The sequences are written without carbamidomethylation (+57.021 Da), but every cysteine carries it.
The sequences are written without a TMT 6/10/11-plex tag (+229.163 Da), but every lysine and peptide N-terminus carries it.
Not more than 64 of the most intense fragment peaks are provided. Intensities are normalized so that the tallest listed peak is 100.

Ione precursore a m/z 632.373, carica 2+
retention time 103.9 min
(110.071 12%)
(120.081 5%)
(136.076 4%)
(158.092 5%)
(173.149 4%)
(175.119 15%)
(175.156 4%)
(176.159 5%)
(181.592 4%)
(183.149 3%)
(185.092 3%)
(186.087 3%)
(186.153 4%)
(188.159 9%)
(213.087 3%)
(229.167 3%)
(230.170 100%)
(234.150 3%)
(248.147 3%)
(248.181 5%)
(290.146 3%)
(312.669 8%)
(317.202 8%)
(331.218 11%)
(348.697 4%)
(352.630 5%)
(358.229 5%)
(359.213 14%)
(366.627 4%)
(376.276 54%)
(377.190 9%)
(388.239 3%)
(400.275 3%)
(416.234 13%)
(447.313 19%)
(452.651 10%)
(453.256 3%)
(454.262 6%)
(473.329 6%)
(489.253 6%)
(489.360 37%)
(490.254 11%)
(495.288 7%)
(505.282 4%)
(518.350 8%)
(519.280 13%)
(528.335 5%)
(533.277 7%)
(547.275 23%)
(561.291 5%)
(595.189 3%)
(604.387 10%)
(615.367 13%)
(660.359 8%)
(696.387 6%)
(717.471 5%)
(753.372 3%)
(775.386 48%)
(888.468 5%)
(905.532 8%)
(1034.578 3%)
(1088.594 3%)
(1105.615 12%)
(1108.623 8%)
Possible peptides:
- EGMIDIK [very strong, 99%]
Modifications: only the fixed ones; Chemical formula: C50[13C]8H100N10[15N]2O16S; Order not fixed by the main ion series: none
Interpreted peaks:
(110.071 12%) (unassigned)
(120.081 5%) (unassigned)
(136.076 4%) (unassigned)
(158.092 5%) (unassigned)
(173.149 4%) (unassigned)
(175.119 15%) (unassigned)
(175.156 4%) (unassigned)
(176.159 5%) (unassigned)
(181.592 4%) (unassigned)
(183.149 3%) (unassigned)
(185.092 3%) (unassigned)
(186.087 3%) (unassigned)
(186.153 4%) (unassigned)
(188.159 9%) (unassigned)
(213.087 3%) (unassigned)
(229.167 3%) (unassigned)
(230.170 100%) (intact tag)
(234.150 3%) (unassigned)
(248.147 3%) (unassigned)
(248.181 5%) (unassigned)
(290.146 3%) (unassigned)
(312.669 8%) (unassigned)
(317.202 8%) (unassigned)
(331.218 11%) (a1)
(348.697 4%) (unassigned)
(352.630 5%) (unassigned)
(358.229 5%) (unassigned)
(359.213 14%) (b1)
(366.627 4%) (unassigned)
(376.276 54%) (y1)
(377.190 9%) (unassigned)
(388.239 3%) (a2)
(400.275 3%) (unassigned)
(416.234 13%) (b2)
(447.313 19%) (unassigned)
(452.651 10%) (unassigned)
(453.256 3%) (unassigned)
(454.262 6%) (unassigned)
(473.329 6%) (unassigned)
(489.253 6%) (unassigned)
(489.360 37%) (y2)
(490.254 11%) (unassigned)
(495.288 7%) (unassigned)
(505.282 4%) (unassigned)
(518.350 8%) (unassigned)
(519.280 13%) (a3)
(528.335 5%) (unassigned)
(533.277 7%) (unassigned)
(547.275 23%) (b3)
(561.291 5%) (unassigned)
(595.189 3%) (unassigned)
(604.387 10%) (y3)
(615.367 13%) (unassigned)
(660.359 8%) (b4)
(696.387 6%) (unassigned)
(717.471 5%) (y4)
(753.372 3%) (unassigned)
(775.386 48%) (b5)
(888.468 5%) (b6)
(905.532 8%) (y6)
(1034.578 3%) (unassigned)
(1088.594 3%) (unassigned)
(1105.615 12%) (unassigned)
(1108.623 8%) (unassigned)

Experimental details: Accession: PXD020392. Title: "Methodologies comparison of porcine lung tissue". Organism: Sus scrofa domesticus. Recorded for this sample: material: lung tissue; tmt mix: control and hydrogen sulfide inhalation lung samples; fraction: fraction 4. Digestion: trypsin. MS instrument: Orbitrap Fusion Lumos | fragmentation: HCD.